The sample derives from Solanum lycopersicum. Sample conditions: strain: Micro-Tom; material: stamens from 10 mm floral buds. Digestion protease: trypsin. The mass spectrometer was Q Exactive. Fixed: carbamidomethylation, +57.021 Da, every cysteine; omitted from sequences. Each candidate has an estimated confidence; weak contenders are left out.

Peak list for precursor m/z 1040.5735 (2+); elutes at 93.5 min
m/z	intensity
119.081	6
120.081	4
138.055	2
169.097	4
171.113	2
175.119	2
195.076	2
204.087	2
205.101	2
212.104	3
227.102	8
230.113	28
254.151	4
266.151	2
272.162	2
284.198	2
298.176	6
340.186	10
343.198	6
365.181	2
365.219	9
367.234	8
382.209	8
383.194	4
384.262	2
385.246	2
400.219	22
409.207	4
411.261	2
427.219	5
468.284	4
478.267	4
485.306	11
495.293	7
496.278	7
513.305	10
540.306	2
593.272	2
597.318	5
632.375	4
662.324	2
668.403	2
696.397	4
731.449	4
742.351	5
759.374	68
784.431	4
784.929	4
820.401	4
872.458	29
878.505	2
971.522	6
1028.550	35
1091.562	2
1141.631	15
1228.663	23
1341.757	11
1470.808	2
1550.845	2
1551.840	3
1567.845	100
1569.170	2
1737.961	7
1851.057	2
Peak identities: y1 175.12, y7 662.32, y8 759.37, y9 872.46, y10 971.52, y11 1028.55, y12 1141.63, y13 1228.66, y14 1341.76, y15 1470.81, y16 1567.85, y16^2+ 784.43, y18 1737.96, y19 1851.06, b2 230.11, b3 343.20, b4 400.22, b5 513.31, y8-NH3 742.35, b2-H2O 212.10, b4-H2O 382.21, b4-NH3 383.19, b5-H2O 495.29, b5-NH3 496.28, a5 485.31, int LG 171.11, int PE 227.10, int LGL 284.20, int LPE 340.19, int GVLP 367.23, int PELS 427.22, int PELSL 540.31, y16^2+ isotope 784.93
Sequences that fit: {"TQLGLPELSLGVLPGSGGTQR": "99%"}
Modified residues: none; Elemental formula: C90H154N26O30; Monoisotopic mass: 2079.1324 Da; Precursor error: +0.0 ppm; Protein's organism: Solanum lycopersicum; Measured neutral mass: 2079.132 Da; Order not fixed by the main ion series: T1-Q2, G15-Q20